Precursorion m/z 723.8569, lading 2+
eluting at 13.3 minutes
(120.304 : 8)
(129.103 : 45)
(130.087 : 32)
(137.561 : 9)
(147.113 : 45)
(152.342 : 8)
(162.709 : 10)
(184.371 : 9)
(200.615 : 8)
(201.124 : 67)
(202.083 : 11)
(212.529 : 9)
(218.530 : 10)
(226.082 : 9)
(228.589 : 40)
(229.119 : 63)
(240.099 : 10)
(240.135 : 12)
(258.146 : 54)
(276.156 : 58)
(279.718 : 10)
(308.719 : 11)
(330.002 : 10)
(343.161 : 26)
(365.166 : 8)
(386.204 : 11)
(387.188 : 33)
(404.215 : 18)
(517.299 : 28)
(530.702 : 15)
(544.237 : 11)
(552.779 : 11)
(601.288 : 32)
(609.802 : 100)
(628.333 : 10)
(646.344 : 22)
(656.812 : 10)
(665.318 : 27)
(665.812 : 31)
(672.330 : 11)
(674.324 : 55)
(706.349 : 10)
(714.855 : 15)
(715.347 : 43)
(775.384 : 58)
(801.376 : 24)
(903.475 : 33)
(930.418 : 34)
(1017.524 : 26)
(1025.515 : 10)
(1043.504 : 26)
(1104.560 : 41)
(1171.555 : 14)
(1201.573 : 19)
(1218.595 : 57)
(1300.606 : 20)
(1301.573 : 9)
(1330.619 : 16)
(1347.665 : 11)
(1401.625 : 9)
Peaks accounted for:
147.113 y1+
276.156 y2+
404.215 y3+
517.299 y4+
646.344 y5+
775.384 y6+
903.475 y7+
1017.524 y8+
1104.560 y9+
552.779 y9++
1218.595 y10+
609.802 y10++
674.324 y11++
229.119 b2+
343.161 b3+
544.237 b5+
672.330 b6+
801.376 b7+
930.418 b8+
1043.504 b9+
1171.555 b10+
1300.606 b11+
129.103 y1-H2O+
130.087 y1-NH3+
258.146 y2-H2O+
386.204 y3-H2O+
387.188 y3-NH3+
628.333 y5-H2O+
1201.573 y10-NH3+
601.288 y10-NH3++
1330.619 y11-NH3+
665.318 y11-H2O++
665.812 y11-NH3++
201.124 a2+
714.855 precursor-H2O++
715.347 precursor-NH3++
202.083 internal NS
Sequence: VENSNKEEIQEK, very strong
Mods: none
Elemental formula: C59H99N17O25
Calculated monoisotopic mass: 1445.6998 Da
Backbone bonds with an ion: 11 of 11
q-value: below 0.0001
Protein match: A-kinase anchor protein 9 (AKAP9, Q99996)
Residues: 316-327
Precursor neutral mass: 1445.699 Da
Stretches of unproven order: none

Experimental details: The sample was prepared from Homo sapiens. Sample conditions: material: stress granule immunoprecipitate; genotype: FUS wild type; treatment: anti-GFP pull-down (GFP-G3BP1); stress: sodium arsenite 0.5 mM. The digestion used trypsin. MS instrument: Orbitrap Exploris 480 | fragmentation: HCD.